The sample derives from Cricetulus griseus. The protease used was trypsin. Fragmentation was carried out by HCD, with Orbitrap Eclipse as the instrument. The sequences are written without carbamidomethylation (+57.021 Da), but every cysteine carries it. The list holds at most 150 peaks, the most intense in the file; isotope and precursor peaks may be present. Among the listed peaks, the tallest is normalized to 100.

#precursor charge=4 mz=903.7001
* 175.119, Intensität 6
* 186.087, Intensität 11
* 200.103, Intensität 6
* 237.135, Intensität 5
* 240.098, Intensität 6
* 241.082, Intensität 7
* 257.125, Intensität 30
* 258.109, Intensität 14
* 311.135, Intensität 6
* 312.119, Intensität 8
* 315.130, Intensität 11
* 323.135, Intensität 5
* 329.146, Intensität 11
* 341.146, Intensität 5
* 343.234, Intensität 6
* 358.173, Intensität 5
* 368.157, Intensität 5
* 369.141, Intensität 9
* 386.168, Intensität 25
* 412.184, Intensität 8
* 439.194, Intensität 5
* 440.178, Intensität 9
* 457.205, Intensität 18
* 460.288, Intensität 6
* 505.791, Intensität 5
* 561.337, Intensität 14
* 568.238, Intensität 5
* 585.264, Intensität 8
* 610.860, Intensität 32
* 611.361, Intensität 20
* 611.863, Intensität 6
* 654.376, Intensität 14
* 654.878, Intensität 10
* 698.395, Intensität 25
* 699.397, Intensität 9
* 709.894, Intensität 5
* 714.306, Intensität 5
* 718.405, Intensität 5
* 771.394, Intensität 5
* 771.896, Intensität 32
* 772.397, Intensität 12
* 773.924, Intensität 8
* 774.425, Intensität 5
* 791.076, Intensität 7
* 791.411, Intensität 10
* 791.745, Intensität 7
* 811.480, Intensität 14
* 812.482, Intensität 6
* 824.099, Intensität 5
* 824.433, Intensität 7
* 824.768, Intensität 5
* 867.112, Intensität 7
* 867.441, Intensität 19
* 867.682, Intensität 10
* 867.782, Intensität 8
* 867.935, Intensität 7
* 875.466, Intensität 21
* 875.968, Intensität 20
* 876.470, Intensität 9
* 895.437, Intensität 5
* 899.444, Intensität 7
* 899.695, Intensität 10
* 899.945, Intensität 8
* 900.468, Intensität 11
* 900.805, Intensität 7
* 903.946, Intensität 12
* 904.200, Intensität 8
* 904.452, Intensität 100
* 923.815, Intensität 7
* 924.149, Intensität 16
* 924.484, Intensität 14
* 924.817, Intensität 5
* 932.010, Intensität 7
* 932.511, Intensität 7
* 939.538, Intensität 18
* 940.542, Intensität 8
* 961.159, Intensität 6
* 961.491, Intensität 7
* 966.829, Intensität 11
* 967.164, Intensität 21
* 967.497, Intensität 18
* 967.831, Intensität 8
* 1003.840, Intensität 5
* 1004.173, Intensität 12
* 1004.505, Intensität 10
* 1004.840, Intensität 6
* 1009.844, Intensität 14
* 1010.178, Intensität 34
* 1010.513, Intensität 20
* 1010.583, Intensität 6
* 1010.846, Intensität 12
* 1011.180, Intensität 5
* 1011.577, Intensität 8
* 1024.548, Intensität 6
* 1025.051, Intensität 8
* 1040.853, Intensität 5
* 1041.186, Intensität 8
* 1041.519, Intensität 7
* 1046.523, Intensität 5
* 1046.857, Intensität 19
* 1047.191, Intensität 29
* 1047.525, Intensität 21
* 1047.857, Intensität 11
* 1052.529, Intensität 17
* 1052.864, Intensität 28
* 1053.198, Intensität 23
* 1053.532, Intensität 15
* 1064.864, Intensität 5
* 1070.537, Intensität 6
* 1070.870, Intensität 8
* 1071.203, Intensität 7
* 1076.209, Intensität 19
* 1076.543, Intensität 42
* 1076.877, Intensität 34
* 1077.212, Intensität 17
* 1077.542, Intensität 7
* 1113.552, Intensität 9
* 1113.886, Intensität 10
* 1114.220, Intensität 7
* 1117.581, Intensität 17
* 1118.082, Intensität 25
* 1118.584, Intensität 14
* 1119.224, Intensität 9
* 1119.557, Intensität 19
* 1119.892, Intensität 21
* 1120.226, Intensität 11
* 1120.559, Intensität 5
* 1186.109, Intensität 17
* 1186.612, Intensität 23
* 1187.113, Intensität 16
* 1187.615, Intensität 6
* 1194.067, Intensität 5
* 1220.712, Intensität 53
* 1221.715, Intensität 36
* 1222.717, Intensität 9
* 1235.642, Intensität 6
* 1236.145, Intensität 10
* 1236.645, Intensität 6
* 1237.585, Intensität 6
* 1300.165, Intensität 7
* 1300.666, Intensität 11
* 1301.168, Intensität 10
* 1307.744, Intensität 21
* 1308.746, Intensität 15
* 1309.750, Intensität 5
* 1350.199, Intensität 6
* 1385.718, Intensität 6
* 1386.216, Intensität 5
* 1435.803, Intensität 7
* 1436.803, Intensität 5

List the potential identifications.
AGQEAQEEAVEVHGEGQIGEQQSPLAQLHTTLAR (confidence 99%)

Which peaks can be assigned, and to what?
175.119 y1 | 186.087 GQ internal | 200.103 AQ internal | 237.135 VH internal | 240.098 b3-NH3 | 257.125 b3 | 258.109 QE internal | 311.135 QEA-H2O internal | 315.130 GQE internal | 329.146 QEA internal | 358.173 a4 | 368.157 b4-H2O | 369.141 b4-NH3 | 386.168 b4 | 439.194 b5-H2O | 440.178 b5-NH3 | 457.205 b5 | 460.288 y4 | 505.791 y9++ | 561.337 y5 | 568.238 b6-NH3 | 585.264 b6 | 610.860 y11++ | 611.361 y11++ 13C | 611.863 y11++ 13C2 | 654.376 y12++ | 654.878 y12++ 13C | 698.395 y6 | 699.397 y6 13C | 709.894 y13-NH3++ | 714.306 b7 | 718.405 y13++ | 773.924 y14-NH3++ | 774.425 y14-NH3++ 13C | 791.076 y22+++ | 791.411 y22+++ 13C | 791.745 y22+++ 13C2 | 811.480 y7 | 812.482 y7 13C | 824.099 y23+++ | 824.433 y23+++ 13C | 824.768 y23+++ 13C2 | 867.112 y24+++ | 867.441 y24+++ 13C | 867.782 y24+++ 13C2 | 875.466 y16++ | 875.968 y16++ 13C | 876.470 y16++ 13C2 | 899.444 prec-NH3++++ | 899.695 prec-NH3++++ 13C | 899.945 prec-NH3++++ 13C2 | 923.815 y26+++ | 924.149 y26+++ 13C | 924.484 y26+++ 13C2 | 924.817 y26+++ 13C3 | 932.010 y17++ | 932.511 y17++ 13C | 939.538 y8 | 940.542 y8 13C | 966.829 y27+++ | 967.164 y27+++ 13C | 967.497 y27+++ 13C2 | 967.831 y27+++ 13C3 | 1009.844 y28+++ | 1010.178 y28+++ 13C | 1010.513 y28+++ 13C2 | 1010.583 y9 | 1010.846 y28+++ 13C3 | 1024.548 y19++ | 1025.051 y19++ 13C | 1052.529 y29+++ | 1052.864 y29+++ 13C | 1053.198 y29+++ 13C2 | 1053.532 y29+++ 13C3 | 1076.209 y30+++ | 1076.543 y30+++ 13C | 1076.877 y30+++ 13C2 | 1077.212 y30+++ 13C3 | 1117.581 y21++ | 1118.082 y21++ 13C | 1118.584 y21++ 13C2 | 1119.224 y31+++ | 1119.557 y31+++ 13C | 1119.892 y31+++ 13C2 | 1120.226 y31+++ 13C3 | 1186.109 y22++ | 1186.612 y22++ 13C | 1187.113 y22++ 13C2 | 1187.615 y22++ 13C3 | 1220.712 y11 | 1221.715 y11 13C | 1222.717 y11 13C2 | 1235.642 y23++ | 1236.145 y23++ 13C | 1236.645 y23++ 13C2 | 1300.165 y24++ | 1300.666 y24++ 13C | 1301.168 y24++ 13C2 | 1307.744 y12 | 1308.746 y12 13C | 1309.750 y12 13C2 | 1435.803 y13 | 1436.803 y13 13C

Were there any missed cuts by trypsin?
There are none.

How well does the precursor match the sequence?
Error in ppm: +2.8 (calculated m/z 903.6976).

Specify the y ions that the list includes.
y1, y4, y5, y6, y7, y8, y9, y11, y12, y13, y16, y17, y19, y21, y22, y23, y24, y26, y27, y28, y29, y30 and y31.